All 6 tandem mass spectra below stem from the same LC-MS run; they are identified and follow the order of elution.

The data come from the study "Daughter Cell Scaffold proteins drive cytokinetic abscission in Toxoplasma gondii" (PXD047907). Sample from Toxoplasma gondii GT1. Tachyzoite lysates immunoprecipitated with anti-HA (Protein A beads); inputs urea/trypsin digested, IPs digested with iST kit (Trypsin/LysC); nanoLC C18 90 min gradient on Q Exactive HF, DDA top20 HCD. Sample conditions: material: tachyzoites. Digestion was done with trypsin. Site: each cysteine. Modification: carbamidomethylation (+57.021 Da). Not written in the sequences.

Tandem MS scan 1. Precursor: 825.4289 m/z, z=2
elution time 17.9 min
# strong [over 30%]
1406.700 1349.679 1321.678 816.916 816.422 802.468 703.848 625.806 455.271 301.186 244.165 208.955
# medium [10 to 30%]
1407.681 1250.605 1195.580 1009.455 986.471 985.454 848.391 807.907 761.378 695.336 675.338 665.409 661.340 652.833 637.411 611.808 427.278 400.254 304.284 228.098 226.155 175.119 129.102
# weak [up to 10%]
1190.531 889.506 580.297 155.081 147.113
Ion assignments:
* 129.102 = y1-H2O
* 147.113 = y1
* 155.081 = internal-GP
* 226.155 = y2-H2O
* 244.165 = y2
* 301.186 = y3
* 400.254 = y4
* 427.278 = a4
* 455.271 = b4
* 625.806 = b11++
* 637.411 = a6
* 665.409 = b6
* 675.338 = b12++
* 695.336 = b13-NH3++
* 703.848 = b13++
* 802.468 = b7
* 816.422 = p-H2O++
* 816.916 = p-NH3++
* 848.391 = y8
* 889.506 = b8
* 985.454 = y9
* 1195.580 = y11
* 1250.605 = b11
* 1321.678 = a12
* 1349.679 = b12
* 1406.700 = b13
Potential peptides:
  RGQLPLHSSCNVGPK (prob. 0.99)
Monoisotopic mass: 1648.8468 Da | Intensity explained: 75% | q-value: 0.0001 | Species: Toxoplasma gondii

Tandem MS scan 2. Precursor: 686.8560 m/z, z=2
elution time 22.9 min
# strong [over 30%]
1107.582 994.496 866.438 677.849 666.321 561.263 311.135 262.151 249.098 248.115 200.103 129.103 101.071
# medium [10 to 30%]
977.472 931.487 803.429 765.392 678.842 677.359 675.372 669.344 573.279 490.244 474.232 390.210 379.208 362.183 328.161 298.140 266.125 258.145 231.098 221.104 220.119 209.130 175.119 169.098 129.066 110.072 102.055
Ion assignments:
* 101.071 = a1
* 102.055 = E immonium
* 110.072 = H immonium
* 175.119 = y1
* 248.115 = b2-H2O
* 249.098 = b2-NH3
* 266.125 = b2
* 362.183 = b3-NH3
* 379.208 = b3
* 390.210 = y3
* 490.244 = b4-NH3
* 666.321 = y5
* 677.849 = p-H2O++
* 765.392 = y6
* 866.438 = y7
* 977.472 = y8-NH3
* 994.496 = y8
* 1107.582 = y9
Potential peptides:
  QHLQTVFESQR (prob. 0.99)
Monoisotopic mass: 1371.6895 Da | Intensity explained: 58% | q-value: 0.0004 | Species: Toxoplasma gondii

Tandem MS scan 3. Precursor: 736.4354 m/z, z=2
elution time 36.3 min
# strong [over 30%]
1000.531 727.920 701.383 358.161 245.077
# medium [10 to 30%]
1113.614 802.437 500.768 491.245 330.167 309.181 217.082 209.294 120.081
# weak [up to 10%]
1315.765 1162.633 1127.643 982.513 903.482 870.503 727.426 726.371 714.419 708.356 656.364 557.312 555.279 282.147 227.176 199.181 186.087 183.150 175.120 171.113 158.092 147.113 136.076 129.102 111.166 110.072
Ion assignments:
* 158.092 = y1-NH3
* 175.120 = y1
* 727.426 = p-H2O++
* 727.920 = p-NH3++
* 870.503 = b8
* 1127.643 = b11
* 1315.765 = y13
Potential peptides:
  RVALTSIESVALGR (prob. 0.90)
Monoisotopic mass: 1470.8518 Da | Intensity explained: 12% | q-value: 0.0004 | Species: Toxoplasma gondii

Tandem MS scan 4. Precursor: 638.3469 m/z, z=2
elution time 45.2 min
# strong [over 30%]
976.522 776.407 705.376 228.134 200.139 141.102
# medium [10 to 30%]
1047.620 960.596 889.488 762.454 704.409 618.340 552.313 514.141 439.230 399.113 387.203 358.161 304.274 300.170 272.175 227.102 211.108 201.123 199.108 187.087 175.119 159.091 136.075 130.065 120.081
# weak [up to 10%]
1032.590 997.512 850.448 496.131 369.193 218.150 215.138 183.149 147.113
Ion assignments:
* 159.091 = W immonium
* 175.119 = y1
* 201.123 = internal-SL
* 272.175 = a2
* 300.170 = b2
* 369.193 = b3-H2O
* 387.203 = b3
* 618.340 = y5
* 705.376 = y6
* 776.407 = y7
* 889.488 = y8
* 976.522 = y9
Potential peptides:
  LWSLASGLCLR (prob. 0.99)
Monoisotopic mass: 1274.6805 Da | Intensity explained: 43% | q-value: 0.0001 | Species: Toxoplasma gondii

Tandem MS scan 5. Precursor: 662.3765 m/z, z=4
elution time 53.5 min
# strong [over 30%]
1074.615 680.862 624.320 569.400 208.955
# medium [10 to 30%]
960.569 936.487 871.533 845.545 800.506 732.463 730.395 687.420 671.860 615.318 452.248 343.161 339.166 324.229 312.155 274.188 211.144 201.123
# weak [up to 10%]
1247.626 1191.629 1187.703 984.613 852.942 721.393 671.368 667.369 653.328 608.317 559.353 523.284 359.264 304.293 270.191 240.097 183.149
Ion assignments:
* 183.149 = internal-PL-CO
* 211.144 = internal-PL
* 312.155 = internal-PVD
* 324.229 = internal-PLI
* 343.161 = internal-LND
* 359.264 = y3
* 569.400 = y5
* 608.317 = b6
* 615.318 = b13-H2O++
* 624.320 = b13++
* 671.860 = b14-H2O++
* 680.862 = b14++
* 721.393 = b7
* 730.395 = b15++
* 732.463 = y6
* 845.545 = y7
* 936.487 = b10
* 960.569 = y8
* 1074.615 = y9
* 1187.703 = y10
* 1247.626 = b13
Potential peptides:
  KGVGEHIGGTPVDLVLNDLYPLIVK (prob. 0.99)
Monoisotopic mass: 2645.4792 Da | Intensity explained: 66% | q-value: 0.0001 | Species: Toxoplasma gondii

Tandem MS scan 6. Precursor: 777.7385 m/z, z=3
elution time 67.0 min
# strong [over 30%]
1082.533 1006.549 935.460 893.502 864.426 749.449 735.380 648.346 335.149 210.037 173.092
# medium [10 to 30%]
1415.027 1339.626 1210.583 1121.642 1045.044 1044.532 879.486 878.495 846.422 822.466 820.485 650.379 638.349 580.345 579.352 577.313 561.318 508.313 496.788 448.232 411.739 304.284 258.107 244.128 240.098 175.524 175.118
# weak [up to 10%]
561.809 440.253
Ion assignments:
* 173.092 = b2
* 175.118 = y1
* 240.098 = internal-EQ-H2O
* 244.128 = b3
* 258.107 = internal-EQ
* 335.149 = y2
* 448.232 = y3
* 508.313 = internal-PPSLL
* 561.318 = y4
* 579.352 = internal-PPSLLA
* 638.349 = b7
* 648.346 = y5
* 735.380 = y6
* 822.466 = b9
* 846.422 = y7-H2O
* 864.426 = y7
* 893.502 = b10
* 935.460 = y8
* 1044.532 = y19++
* 1082.533 = y9
* 1210.583 = y10
* 1339.626 = y11
Potential peptides:
  TAAPPSLLAAVEQFAESSLLCR (prob. 0.99)
Monoisotopic mass: 2330.1940 Da | Intensity explained: 67% | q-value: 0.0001 | Species: Toxoplasma gondii